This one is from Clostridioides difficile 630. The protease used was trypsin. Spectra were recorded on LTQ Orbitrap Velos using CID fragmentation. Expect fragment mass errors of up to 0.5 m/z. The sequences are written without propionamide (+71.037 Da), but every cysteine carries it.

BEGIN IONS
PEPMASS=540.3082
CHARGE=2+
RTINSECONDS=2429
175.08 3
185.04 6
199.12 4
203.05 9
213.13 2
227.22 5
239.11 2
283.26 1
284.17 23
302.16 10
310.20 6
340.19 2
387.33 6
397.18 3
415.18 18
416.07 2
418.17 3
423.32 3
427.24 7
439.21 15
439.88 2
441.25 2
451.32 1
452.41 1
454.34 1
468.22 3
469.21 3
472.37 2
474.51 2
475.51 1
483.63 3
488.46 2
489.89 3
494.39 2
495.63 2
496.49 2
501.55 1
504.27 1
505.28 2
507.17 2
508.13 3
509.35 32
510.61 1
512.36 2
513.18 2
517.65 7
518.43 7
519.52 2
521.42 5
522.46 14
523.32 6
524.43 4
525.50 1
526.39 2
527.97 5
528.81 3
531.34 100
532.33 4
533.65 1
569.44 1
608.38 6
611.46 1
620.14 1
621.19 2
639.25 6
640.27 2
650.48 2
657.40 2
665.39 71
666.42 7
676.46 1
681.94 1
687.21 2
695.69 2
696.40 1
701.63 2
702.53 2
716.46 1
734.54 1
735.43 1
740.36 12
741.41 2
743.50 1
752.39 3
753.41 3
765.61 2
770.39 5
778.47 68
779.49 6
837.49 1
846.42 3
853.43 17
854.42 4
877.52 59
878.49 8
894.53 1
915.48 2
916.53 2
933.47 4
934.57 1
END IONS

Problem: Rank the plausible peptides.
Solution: TTVIGNALYK
Est. probability: 0.99

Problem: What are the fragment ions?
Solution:
310.20  y2 +YK
423.32  y3 +L
494.39  y4 +A
608.38  y5 +N
665.39  y6 +G
778.47  y7 +I
877.52  y8 +V
439.21  y8++
203.05  b2 +TT
302.16  b3 +V
415.18  b4 +I
472.37  b5 +G
770.39  b8 +NAL
933.47  b9 +Y
185.04  b2-H2O
284.17  b3-H2O
397.18  b4-H2O
752.39  b8-H2O
175.08  a2
387.33  a4
531.34  prec-H2O++
416.07  b4 iso1
666.42  y6 iso1
779.49  y7 iso1
878.49  y8 iso1
934.57  b9 iso1

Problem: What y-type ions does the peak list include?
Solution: y2, y3, y4, y5, y6, y7 and y8.